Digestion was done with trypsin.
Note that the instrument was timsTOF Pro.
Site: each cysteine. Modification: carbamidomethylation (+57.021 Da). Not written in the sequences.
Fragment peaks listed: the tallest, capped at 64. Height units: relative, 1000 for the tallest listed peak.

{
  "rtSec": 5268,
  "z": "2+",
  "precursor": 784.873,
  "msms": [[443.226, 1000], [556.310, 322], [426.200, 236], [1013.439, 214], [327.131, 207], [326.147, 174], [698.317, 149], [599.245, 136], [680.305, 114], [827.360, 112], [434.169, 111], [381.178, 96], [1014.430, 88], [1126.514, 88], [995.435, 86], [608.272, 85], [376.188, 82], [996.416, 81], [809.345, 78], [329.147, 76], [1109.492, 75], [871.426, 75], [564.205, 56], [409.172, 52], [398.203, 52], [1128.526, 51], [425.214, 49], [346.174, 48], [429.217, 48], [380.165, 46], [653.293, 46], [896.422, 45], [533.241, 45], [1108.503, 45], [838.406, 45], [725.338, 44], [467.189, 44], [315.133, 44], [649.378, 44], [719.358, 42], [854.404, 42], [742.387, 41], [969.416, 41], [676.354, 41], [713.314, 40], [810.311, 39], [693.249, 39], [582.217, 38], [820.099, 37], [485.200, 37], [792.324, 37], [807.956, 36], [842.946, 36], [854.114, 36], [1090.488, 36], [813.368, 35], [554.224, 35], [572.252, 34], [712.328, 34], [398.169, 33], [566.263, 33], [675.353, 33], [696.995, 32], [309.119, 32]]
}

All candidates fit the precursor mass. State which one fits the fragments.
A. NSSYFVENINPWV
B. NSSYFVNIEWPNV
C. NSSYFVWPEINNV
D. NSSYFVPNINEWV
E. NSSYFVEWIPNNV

The answer is E. Count the b and y ions that match: 5 for A, 3 for B, 4 for C, 3 for D and 10 for E.

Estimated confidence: 99%
Fragment matches:
- 326.147: int PNN
- 329.147: y3-NH3
- 346.174: y3
- 376.188: int FVE
- 398.169: int SYF
- 425.214: y4-H2O
- 426.200: y4-NH3
- 429.217: int EWI
- 434.169: b4-H2O
- 443.226: y4
- 485.200: int SSYF
- 556.310: y5
- 582.217: b5-NH3
- 599.245: b5
- 680.305: b6-H2O
- 698.317: b6
- 742.387: y6
- 809.345: b7-H2O
- 827.360: b7
- 854.404: y7-NH3
- 871.426: y7
- 995.435: b8-H2O
- 996.416: b8-NH3
- 1013.439: b8
- 1108.503: b9-H2O
- 1109.492: b9-NH3
- 1126.514: b9